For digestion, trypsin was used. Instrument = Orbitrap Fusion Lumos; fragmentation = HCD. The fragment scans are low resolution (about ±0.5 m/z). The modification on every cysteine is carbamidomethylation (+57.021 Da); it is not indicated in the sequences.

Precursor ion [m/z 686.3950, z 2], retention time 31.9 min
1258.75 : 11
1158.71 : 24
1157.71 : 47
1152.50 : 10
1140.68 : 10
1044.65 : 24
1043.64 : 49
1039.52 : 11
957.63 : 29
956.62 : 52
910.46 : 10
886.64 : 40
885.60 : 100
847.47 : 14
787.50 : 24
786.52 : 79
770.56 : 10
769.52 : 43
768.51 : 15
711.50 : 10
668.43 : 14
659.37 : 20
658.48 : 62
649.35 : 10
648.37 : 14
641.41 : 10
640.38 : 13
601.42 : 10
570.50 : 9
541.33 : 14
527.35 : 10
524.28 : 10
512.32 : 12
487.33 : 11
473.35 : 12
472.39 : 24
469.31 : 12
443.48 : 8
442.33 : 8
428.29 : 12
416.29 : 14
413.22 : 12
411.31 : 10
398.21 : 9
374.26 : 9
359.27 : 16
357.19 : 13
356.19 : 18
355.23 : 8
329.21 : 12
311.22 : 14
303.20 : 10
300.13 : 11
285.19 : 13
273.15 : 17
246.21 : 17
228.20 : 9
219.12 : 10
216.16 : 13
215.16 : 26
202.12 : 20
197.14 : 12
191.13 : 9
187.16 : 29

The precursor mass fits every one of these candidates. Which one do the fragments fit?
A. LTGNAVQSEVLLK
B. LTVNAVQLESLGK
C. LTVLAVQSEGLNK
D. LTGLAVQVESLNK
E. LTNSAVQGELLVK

Candidate E: LTNSAVQGELLVK.

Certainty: 99%
Assigned peaks:
mz,ion
885.60,y8
786.52,y7
658.48,y6
956.62,y9
1043.64,y10
1157.71,y11
769.52,y7-NH3
886.64,y8 isotope
957.63,y9 isotope
187.16,a2
215.16,b2
1044.65,y10 isotope
787.50,y7 isotope
1158.71,y11 isotope
472.39,y4
659.37,y6 isotope
246.21,y2
359.27,y3
768.51,y7-H2O
416.29,b4
311.22,b3-H2O
329.21,b3
469.31,b5-H2O
197.14,b2-H2O
1258.75,y12
487.33,b5
770.56,y7-NH3 isotope
1140.68,y11-NH3
601.42,y5
228.20,y2-H2O
398.21,b4-H2O
443.48,y8++